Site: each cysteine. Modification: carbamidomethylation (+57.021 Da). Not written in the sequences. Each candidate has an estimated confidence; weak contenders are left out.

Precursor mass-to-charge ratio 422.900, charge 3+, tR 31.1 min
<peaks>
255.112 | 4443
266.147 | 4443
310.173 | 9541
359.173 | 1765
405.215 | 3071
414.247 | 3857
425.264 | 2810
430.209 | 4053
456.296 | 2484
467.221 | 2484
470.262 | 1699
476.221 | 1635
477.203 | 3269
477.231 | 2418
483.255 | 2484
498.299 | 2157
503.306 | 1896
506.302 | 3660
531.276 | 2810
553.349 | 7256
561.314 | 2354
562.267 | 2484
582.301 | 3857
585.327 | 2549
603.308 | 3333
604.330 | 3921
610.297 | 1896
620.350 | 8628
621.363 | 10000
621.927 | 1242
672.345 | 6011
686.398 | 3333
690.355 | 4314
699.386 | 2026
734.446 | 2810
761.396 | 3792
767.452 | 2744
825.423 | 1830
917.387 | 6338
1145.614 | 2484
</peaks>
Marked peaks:
- 310.173: y2
- 506.302: y4
- 476.221: b4
- 690.355: b6
- 761.396: b7
- 255.112: b2-NH3
- 672.345: b6-H2O
- 470.262: b9-H2O(2+)
ID: DRFGLTAPVYK [very likely]
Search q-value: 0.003; Species: Caulobacter vibrioides; Observed mass: 1265.678 Da; Order not fixed by the main ion series: D1-G4, L5-T6, P8-V9, Y10-K11

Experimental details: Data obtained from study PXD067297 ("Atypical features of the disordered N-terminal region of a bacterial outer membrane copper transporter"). This one is from Caulobacter vibrioides NA1000. Recorded for this sample: strain: NA1000; medium: PYE. Proteolysis: trypsin. The measurements were made on timsTOF Pro.